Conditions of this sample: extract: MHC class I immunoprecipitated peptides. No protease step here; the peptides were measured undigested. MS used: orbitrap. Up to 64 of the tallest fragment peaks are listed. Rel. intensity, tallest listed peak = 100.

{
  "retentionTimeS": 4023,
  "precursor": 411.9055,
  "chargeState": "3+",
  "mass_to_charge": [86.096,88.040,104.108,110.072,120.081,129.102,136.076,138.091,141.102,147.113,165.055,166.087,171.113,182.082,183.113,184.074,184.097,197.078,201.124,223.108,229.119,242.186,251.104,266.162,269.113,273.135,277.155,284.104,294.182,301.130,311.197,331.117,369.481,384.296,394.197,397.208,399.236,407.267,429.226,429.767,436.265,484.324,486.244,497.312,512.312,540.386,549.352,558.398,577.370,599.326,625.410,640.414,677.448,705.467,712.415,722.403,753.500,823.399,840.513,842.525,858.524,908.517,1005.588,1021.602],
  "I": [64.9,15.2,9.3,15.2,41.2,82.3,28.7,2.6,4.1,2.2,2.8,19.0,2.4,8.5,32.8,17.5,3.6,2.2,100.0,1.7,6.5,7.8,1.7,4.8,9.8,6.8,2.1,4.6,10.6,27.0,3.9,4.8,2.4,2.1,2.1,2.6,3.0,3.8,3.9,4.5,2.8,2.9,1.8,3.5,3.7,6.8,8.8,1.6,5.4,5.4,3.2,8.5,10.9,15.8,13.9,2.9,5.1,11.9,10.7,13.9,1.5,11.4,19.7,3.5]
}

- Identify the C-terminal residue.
  Phenylalanine (F).

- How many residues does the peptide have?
  Number of residues: 10.

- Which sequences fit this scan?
  DLYHKGLLKF
Match confidence: high

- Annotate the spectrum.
  imm(L/I) 86.096
a1 88.040
imm(H) 110.072
imm(F) 120.081
imm(Y) 136.076
y1 166.087
int GL 171.113
a2 201.124
b2 229.119
int LK 242.186
int HK 266.162
int YH-CO 273.135
y2-NH3 277.155
y2 294.182
int YH 301.130
y3 407.267
int YHK 429.226
int HKGL 436.265
int YHKG 486.244
y5 577.370
y6 705.467
y7 842.525
y8 1005.588

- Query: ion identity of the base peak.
  Identity of m/z 201.124: a2 - the first 2 residues (DL), charge 1+, minus CO.

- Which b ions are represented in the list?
  b2.

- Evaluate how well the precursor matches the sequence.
  Against the calculated m/z of 411.9045, the error is +2.4 ppm.